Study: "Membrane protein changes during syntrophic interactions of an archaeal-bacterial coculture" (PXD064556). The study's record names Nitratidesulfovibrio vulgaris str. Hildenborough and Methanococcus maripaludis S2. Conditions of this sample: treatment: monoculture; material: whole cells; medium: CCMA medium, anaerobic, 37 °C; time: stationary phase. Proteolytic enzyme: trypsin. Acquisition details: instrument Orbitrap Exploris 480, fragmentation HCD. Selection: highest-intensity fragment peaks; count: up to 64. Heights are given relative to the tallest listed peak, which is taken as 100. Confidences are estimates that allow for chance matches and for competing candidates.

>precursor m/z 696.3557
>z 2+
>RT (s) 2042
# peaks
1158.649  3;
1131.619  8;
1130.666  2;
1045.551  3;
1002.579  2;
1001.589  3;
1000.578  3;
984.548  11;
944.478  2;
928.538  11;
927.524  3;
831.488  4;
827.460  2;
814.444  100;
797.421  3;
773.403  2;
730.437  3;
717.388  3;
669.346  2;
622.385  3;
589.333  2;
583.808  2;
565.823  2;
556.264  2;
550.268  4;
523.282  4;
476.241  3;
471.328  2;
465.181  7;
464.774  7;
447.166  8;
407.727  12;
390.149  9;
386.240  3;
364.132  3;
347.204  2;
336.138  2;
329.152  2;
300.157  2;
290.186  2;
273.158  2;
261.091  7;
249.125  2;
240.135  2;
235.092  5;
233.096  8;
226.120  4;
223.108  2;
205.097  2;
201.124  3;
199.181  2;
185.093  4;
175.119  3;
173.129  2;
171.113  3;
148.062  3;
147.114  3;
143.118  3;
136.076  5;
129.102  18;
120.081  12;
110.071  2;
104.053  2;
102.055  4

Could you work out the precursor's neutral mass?
1390.697 Da = 2 × (m/z − 1.00728).

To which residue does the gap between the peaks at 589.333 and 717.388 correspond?
They sit 128.055 apart, and that matches glutamine (Q) (residue mass 128.059).

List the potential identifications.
{"EMFGIPQIETAR": "99%"}

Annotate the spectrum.
- a1, 102.06
- imm M, 104.05
- imm F, 120.08
- int. GI-CO, 143.12
- int. GI, 171.11
- y1, 175.12
- int. FG, 205.10
- int. PQ, 226.12
- a2, 233.10
- b2, 261.09
- int. MFG, 336.14
- y3, 347.20
- b3-H2O, 390.15
- y7²⁺, 407.73
- b4-H2O, 447.17
- b4, 465.18
- y5, 589.33
- y6, 717.39
- y7-NH3, 797.42
- y7, 814.44
- y8, 927.52
- y9, 984.55
- y10, 1131.62

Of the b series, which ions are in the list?
b2 and b4.